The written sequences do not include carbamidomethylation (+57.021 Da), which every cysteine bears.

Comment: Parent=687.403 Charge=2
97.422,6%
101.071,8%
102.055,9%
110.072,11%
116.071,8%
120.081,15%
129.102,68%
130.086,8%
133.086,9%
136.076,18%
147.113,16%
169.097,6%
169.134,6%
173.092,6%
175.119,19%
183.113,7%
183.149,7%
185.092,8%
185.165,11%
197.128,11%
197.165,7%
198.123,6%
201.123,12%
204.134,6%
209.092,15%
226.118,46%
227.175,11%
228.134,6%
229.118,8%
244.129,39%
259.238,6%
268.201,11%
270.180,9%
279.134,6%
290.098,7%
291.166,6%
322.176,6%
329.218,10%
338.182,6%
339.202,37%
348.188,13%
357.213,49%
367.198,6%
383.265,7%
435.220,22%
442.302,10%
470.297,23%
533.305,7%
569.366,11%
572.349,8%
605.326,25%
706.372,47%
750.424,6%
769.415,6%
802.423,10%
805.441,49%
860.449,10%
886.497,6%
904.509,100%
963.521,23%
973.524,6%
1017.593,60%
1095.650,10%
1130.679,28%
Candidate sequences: {"DKLIVVTGLSGSGK": 0.99}
Theoretical neutral mass: 1372.7926 Da | Matched intensity: 67% | Bonds covered: 11 of 13 | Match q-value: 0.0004 | Observed mass: 1372.791 Da | Residues whose order the peaks leave open: D1-K2, G8-L9
Fragment assignments: y1-H2O (129.102); y1-NH3 (130.086); y1 (147.113); int VT-H2O (183.113); int VT (201.123); y2 (204.134); b2-H2O (226.118); int LI (227.175); b2 (244.129); y3 (291.166); a3 (329.218); b3-H2O (339.202); y4 (348.188); b3 (357.213); y5 (435.220); a4 (442.302); b4 (470.297); b5 (569.366); y7 (605.326); y8 (706.372); y9 (805.441); y10-H2O (886.497); y10 (904.509); y11 (1017.593); y12 (1130.679)

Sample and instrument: The protease used was trypsin. MS used: Q Exactive. Note that fragments of known charge are reported as if singly charged.